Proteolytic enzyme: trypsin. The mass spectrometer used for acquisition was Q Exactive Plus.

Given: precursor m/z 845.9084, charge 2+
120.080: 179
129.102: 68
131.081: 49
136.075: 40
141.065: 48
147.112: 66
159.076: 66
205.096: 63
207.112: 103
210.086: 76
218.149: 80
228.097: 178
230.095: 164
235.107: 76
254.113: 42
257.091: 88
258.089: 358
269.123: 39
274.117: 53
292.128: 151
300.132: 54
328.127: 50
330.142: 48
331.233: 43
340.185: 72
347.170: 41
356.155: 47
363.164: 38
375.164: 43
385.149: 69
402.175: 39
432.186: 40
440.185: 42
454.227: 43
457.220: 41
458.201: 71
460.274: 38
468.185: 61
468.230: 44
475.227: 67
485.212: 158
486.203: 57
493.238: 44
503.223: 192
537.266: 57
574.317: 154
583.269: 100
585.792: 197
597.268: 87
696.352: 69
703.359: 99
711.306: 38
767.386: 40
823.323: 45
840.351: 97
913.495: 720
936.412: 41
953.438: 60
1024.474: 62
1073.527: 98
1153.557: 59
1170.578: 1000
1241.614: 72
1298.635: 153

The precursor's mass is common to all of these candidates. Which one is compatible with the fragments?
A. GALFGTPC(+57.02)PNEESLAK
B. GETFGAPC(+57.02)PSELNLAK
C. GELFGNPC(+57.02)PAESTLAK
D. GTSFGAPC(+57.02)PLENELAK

Final answer: D, GTSFGAPC(+57.02)PLENELAK.

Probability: 99%
What each peak is: 1170.578 (y10), 913.495 (y8), 258.089 (internal PC(+57.02)), 585.792 (y10 2+), 503.223 (b6-H2O), 120.080 (F immonium), 228.097 (b3-H2O), 230.095 (internal PC(+57.02)-CO), 574.317 (y5), 1298.635 (y12), 292.128 (internal SFG), 207.112 (internal SF-CO), 583.269 (internal PLENE), 703.359 (y6), 1073.527 (y9), 597.268 (internal PC(+57.02)PLE), 218.149 (y2), 235.107 (internal SF), 340.185 (internal PLE), 1241.614 (y11), 696.352 (internal PLENEL), 129.102 (y1-H2O), 147.112 (y1), 159.076 (b2), 205.096 (internal FG), 1153.557 (y10-NH3), 537.266 (y9 2+), 274.117 (internal SFG-H2O), 131.081 (a2), 141.065 (b2-H2O), 454.227 (internal PLEN), 375.164 (b4-H2O), 331.233 (y3), 432.186 (b5-H2O), 363.164 (internal SFGA), 460.274 (y4), 711.306 (internal PC(+57.02)PLEN)